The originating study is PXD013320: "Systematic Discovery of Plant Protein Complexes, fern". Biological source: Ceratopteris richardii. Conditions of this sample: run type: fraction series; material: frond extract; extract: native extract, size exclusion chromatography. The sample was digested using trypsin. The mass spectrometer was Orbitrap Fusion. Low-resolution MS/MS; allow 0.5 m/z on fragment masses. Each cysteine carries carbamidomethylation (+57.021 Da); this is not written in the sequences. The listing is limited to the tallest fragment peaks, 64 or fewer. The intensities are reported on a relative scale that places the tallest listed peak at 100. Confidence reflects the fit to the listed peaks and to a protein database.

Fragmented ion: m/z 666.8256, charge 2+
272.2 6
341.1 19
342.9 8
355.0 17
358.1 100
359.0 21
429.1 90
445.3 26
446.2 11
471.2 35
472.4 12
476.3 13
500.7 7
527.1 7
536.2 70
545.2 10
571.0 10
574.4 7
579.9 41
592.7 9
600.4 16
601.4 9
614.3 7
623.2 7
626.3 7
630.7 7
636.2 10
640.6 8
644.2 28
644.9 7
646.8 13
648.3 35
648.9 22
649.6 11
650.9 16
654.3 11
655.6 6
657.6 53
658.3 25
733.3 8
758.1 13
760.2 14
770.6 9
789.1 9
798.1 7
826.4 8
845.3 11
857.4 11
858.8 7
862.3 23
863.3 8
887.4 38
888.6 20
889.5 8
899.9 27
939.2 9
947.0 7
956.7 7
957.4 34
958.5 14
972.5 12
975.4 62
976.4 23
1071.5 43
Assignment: SSWDSVAEIPNK
ID confidence: 0.99
Also possible: none
Theoretical neutral mass: 1331.6357 Da | Share of listed intensity explained: 50% | Bonds covered: 7 of 11 | Species: Ceratopteris richardii | Stretches of unproven order: S5-A7, P10-K12
Interpreted peaks:
- y3+, 358.1
- y3+ M+1, 359.0
- y8++, 429.1
- y4+, 471.2
- y4+ M+1, 472.4
- b5-H2O+, 545.2
- y10++, 579.9
- y5+, 600.4
- y11-H2O++, 614.3
- y11++, 623.2
- b6-H2O+, 644.2
- y6-NH3+, 654.3
- prec-H2O++, 657.6
- b7+, 733.3
- y8+, 857.4
- b8+, 862.3
- b8+ M+1, 863.3
- b9-H2O+, 957.4
- b9-H2O+ M+1, 958.5
- y9+, 972.5
- b9+, 975.4
- b9+ M+1, 976.4